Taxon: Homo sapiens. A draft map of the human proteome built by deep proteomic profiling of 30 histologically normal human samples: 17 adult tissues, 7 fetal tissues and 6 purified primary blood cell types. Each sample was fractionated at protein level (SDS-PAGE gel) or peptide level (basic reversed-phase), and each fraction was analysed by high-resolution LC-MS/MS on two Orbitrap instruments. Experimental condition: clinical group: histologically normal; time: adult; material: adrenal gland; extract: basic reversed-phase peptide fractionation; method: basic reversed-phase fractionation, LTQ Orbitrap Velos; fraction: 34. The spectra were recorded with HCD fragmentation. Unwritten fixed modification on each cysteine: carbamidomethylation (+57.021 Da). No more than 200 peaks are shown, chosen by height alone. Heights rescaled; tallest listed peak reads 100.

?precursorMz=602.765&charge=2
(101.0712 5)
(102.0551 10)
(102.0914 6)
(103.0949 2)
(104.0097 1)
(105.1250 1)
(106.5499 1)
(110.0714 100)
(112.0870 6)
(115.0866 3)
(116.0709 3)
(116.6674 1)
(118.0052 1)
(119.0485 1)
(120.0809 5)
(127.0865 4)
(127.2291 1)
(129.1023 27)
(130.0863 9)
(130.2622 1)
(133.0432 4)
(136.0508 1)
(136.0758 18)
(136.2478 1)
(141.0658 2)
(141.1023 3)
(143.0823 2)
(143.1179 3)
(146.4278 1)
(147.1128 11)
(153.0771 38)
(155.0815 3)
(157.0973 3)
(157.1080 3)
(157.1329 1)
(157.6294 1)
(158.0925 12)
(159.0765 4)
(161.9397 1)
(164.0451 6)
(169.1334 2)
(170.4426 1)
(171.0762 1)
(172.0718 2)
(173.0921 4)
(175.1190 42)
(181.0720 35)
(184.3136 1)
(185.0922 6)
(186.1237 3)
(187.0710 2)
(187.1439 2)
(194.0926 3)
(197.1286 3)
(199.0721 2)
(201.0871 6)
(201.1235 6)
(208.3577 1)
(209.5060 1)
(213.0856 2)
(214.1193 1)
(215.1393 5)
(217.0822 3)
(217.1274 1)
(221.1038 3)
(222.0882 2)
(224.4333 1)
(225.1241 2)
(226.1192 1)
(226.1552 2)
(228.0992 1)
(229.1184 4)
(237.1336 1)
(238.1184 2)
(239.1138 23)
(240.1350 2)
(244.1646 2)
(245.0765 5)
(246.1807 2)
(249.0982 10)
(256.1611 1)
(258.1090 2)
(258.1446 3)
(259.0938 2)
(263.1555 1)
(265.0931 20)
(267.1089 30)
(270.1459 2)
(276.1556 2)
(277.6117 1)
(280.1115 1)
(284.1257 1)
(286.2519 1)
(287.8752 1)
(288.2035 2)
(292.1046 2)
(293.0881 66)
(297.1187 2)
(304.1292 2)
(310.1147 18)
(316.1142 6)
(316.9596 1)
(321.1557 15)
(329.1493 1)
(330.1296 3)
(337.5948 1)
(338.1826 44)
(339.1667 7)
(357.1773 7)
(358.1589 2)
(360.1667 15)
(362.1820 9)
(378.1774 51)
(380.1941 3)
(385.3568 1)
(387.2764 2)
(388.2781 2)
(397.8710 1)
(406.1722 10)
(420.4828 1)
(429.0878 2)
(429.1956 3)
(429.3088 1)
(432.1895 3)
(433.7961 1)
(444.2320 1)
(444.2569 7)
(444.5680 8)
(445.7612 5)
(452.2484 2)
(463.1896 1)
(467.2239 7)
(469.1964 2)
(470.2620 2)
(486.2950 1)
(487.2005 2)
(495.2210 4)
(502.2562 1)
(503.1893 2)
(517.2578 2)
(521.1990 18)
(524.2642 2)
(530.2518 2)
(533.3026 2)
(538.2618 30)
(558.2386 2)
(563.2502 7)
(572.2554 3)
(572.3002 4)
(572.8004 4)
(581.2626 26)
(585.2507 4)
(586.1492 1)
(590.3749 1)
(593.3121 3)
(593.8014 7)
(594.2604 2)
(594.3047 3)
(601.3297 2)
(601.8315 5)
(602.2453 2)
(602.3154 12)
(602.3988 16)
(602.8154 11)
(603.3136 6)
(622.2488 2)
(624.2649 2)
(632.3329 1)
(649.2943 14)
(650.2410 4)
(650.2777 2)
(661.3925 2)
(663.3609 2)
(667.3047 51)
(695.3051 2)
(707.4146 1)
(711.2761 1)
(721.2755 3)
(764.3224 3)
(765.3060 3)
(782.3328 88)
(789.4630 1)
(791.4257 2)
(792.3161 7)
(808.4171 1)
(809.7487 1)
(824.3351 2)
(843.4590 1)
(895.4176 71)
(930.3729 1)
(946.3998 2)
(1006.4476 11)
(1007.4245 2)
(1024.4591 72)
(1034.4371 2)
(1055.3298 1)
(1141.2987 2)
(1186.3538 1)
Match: [+43.0058]-HELDEAEYR
Confidence: 99%
Calculated mass: 1203.5156 Da
Share of listed intensity explained: 51%
Bond coverage: 8 of 8
Species: Homo sapiens
Residues whose order the peaks leave open: none
Annotated peaks: imm. H at 110.07, y(6) at 782.33, y(8) at 1024.46, y(7) at 895.42, y(5) at 667.30, y(2) at 338.18, y(1) at 175.12, a(1) at 153.08, b(1) at 181.07, y(4) at 538.26, b(2) at 310.11, imm. Y at 136.08, y(2)-NH3 at 321.16, y(5)-H2O at 649.29, y(1)-NH3 at 158.09, y(8)-H2O at 1006.45, imm. E at 102.06, y(3) at 467.22, imm. R-NH3 at 112.09, LD-CO internal at 201.12, EA internal at 201.09, DEA internal at 316.11, DE internal at 245.08, LD internal at 229.12, EA-CO internal at 173.09, y(6)-NH3 at 765.31, y(6)-H2O at 764.32, DE-CO internal at 217.08, EAE internal at 330.13, LDEA internal at 429.20, y(1)-H2O at 157.11, y(5)-NH3 at 650.28, y(8)-NH3 at 1007.42, ELD internal at 358.16, b(2)-H2O at 292.10, ELDE internal at 487.20